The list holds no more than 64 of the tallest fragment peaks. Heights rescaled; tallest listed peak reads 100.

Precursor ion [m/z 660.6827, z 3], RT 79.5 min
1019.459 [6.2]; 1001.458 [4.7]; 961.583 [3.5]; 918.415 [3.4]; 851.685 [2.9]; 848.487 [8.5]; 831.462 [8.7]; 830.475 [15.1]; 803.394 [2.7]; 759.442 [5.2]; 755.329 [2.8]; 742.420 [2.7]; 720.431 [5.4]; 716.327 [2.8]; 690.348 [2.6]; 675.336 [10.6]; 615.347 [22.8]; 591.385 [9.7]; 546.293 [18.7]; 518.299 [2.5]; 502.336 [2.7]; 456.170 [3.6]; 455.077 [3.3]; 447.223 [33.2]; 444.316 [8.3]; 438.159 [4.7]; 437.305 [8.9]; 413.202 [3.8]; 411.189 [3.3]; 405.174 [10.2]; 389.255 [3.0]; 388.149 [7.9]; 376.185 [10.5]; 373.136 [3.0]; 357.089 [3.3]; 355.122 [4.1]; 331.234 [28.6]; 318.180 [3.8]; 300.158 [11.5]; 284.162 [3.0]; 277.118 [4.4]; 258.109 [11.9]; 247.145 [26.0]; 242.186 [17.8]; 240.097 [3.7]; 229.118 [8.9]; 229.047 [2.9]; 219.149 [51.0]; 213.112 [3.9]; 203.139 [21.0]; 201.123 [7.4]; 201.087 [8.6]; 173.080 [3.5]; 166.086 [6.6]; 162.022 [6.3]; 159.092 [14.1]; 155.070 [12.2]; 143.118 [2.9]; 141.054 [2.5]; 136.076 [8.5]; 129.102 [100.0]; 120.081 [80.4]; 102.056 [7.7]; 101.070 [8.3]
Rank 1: FVEAVEQDTLQEFLKLA - 0.99
Mods: none
Elemental formula: C91H142N20O29
Intensity explained: 65%
Cleavages seen: 14 of 16
Protein match: SH3 domain-binding glutamic acid-rich-like protein 3 (Sh3bgrl3, Q91VW3)
Protein positions: 77-93
Neutral mass: 1979.026 Da
Peak annotations: [(101.070, "imm Q"), (102.056, "imm E"), (120.081, "imm F"), (201.087, "internal EA"), (201.123, "internal VE-CO"), (203.139, "y2"), (219.149, "a2"), (229.118, "internal VE"), (240.097, "internal EQ-H2O"), (242.186, "internal LK"), (247.145, "b2"), (258.109, "internal EQ"), (277.118, "internal EF"), (300.158, "internal VEA"), (331.234, "y3"), (355.122, "internal EQD-H2O"), (373.136, "internal EQD"), (376.185, "b3"), (389.255, "internal FLK"), (405.174, "internal QEF"), (444.316, "y4"), (447.223, "b4"), (502.336, "internal FLKL"), (518.299, "a5"), (546.293, "b5"), (591.385, "y5"), (675.336, "b6"), (720.431, "y6"), (803.394, "b7"), (830.475, "y7-H2O"), (831.462, "y7-NH3"), (848.487, "y7"), (918.415, "b8"), (961.583, "y8"), (1001.458, "b9-H2O"), (1019.459, "b9")]

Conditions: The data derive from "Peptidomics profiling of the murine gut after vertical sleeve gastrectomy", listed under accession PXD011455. The biological source of the sample is Mus musculus. Experimental condition: extract: 80% acetonitrile supernatant, HLB solid phase extraction, reduced and alkylated peptides. Sample preparation did not include digestion with a protease. The instrument in this experiment was Q Exactive.